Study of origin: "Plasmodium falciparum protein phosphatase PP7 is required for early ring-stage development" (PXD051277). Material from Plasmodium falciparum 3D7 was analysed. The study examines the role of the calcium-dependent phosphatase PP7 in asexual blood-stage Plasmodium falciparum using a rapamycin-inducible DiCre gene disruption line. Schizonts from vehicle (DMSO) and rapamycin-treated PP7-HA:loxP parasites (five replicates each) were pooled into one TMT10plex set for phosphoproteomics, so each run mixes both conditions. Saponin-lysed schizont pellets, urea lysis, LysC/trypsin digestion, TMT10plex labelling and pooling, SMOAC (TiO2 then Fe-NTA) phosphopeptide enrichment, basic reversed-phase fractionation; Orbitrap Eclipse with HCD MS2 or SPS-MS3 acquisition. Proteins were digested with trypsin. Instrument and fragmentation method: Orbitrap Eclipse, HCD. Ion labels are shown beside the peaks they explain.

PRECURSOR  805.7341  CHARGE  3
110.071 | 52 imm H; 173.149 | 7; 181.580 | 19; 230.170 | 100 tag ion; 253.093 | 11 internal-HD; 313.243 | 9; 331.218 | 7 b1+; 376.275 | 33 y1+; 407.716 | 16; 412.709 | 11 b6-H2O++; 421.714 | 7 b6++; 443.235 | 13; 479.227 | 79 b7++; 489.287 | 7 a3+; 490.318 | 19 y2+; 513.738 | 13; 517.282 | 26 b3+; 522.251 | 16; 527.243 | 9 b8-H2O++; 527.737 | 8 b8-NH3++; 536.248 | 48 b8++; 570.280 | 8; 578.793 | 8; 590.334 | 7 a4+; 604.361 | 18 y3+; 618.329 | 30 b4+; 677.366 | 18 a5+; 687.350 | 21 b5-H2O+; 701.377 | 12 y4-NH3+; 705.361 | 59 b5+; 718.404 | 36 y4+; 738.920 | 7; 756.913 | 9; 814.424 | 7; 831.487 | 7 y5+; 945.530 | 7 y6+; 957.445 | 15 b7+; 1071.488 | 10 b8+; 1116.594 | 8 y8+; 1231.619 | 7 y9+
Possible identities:
  (tmt)-TGETSHDNIN(deam)GNNINNNK(tmt), 0.95
Modifications: a TMT 6/10/11-plex tag on the N-terminus, deamidation on N10 and a TMT 6/10/11-plex tag on K18
Formula: C92[13C]8H161N29[15N]2O38
Bonds covered: 15 of 17
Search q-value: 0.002
Source protein: mRNA-decapping enzyme subunit 1, putative (PF3D7_1032100, Q8IJ85)
Location: 48-65
Species: Plasmodium falciparum
Residues whose order the peaks leave open: G2-E3, G11-N12